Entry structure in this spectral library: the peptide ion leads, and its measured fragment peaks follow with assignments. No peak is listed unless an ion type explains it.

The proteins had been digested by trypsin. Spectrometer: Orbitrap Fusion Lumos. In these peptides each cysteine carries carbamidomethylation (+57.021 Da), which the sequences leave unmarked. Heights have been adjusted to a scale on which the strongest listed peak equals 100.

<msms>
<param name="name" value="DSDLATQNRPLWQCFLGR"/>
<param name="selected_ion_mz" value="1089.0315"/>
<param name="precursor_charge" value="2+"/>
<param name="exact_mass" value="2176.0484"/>
<masses>175.119 232.140 300.082 318.092 431.178 502.215 652.323 780.378 966.458 1001.464 1176.592 1658.828 1859.964 2062.026 2177.050</masses>
<heights>3 1 2 5 1 1 1 1 1 3 10 1 26 22 100</heights>
<ion>"y1" "y2" "b3-H2O" "b3" "b4" "b5" "y5" "y6" "y7" "b9" "y9" "y13-NH3" "y15" "y17" "precursor"</ion>
</msms>
Chance of being right: 0.99

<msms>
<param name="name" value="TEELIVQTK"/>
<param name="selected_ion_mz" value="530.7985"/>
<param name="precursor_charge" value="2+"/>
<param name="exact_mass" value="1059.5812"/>
<masses>101.071 102.055 129.102 130.086 147.113 185.165 199.180 203.102 212.103 213.086 213.159 215.139 225.123 227.175 228.134 230.113 230.150 231.097 241.081 243.133 248.160 259.092 329.181 338.205 341.220 342.127 356.218 358.208 359.191 360.140 376.218 442.264 445.230 455.211 455.287 457.274 473.222 475.286 570.357 588.371 683.442 701.454 812.484 830.497 941.527 959.535</masses>
<heights>4 4 4 2 5 2 4 100 3 7 2 5 2 5 6 3 3 87 3 10 18 5 5 5 6 7 11 15 18 33 22 2 2 3 4 4 9 57 3 45 1 41 16 79 4 6</heights>
<ion>"imm. Q" "imm. E" "y1-H2O" "y1-NH3" "y1" "internal IV-CO" "internal LI-CO" "a2" "internal QT-H2O" "b2-H2O" "internal IV" "internal EL-CO" "internal EL-H2O" "internal LI" "internal VQ" "internal QT" "y2-H2O" "b2" "internal EE-H2O" "internal EL" "y2" "internal EE" "internal VQT" "internal ELI-H2O" "internal IVQ" "b3-H2O" "internal ELI" "y3-H2O" "y3-NH3" "b3" "y3" "internal IVQT" "a4" "b4-H2O" "internal ELIV" "y4-H2O" "b4" "y4" "y5-H2O" "y5" "y6-H2O" "y6" "y7-H2O" "y7" "y8-H2O" "y8"</ion>
</msms>
Chance of being right: 0.99

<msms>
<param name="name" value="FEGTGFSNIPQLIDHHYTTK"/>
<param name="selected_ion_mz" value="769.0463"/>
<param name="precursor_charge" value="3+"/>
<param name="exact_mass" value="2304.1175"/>
<masses>102.055 110.071 120.081 129.102 130.085 147.113 159.076 177.102 202.082 205.097 226.118 248.160 249.123 277.118 334.139 339.202 349.152 349.207 406.169 512.271 567.316 649.328 704.375 786.388 901.416 1014.500 1127.586 1334.684 1352.690 1666.858</masses>
<heights>2 1 47 3 2 2 1 2 9 3 6 2 37 20 7 5 3 6 2 5 4 13 5 17 8 8 7 5 100 5</heights>
<ion>"imm. E" "imm. H" "imm. F" "y1-H2O" "y1-NH3" "y1" "internal GT" "internal GF-CO" "internal SN" "internal GF" "internal PQ" "y2" "a2" "b2" "b3" "internal IPQ" "internal FSN" "y3" "internal GFSN" "y4" "internal PQLID" "y5" "internal PQLIDH" "y6" "y7" "y8" "y9" "y11-H2O" "y11" "y14"</ion>
</msms>
Chance of being right: 0.99

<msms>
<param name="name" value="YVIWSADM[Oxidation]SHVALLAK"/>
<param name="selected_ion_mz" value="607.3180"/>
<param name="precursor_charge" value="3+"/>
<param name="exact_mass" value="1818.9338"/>
<masses>110.071 129.102 130.086 136.075 147.112 159.091 200.139 218.149 235.144 263.138 331.233 586.308 620.824 714.351 720.368 722.866 751.482 779.406 838.506 967.533 985.547 1171.599 1194.648 1258.641</masses>
<heights>56 19 9 65 19 21 7 18 100 49 14 12 8 11 77 24 8 7 11 41 34 11 8 76</heights>
<ion>"imm. H" "y1-H2O" "y1-NH3" "imm. Y" "y1" "imm. W" "y2-H2O" "y2" "a2" "b2" "y3" "y11^2+" "y12-H2O^2+" "y13-NH3^2+" "b6" "y13^2+" "y7" "y14^2+" "y8" "y9-H2O" "y9" "y11" "y12-CH4SO" "y12"</ion>
</msms>
Chance of being right: 0.99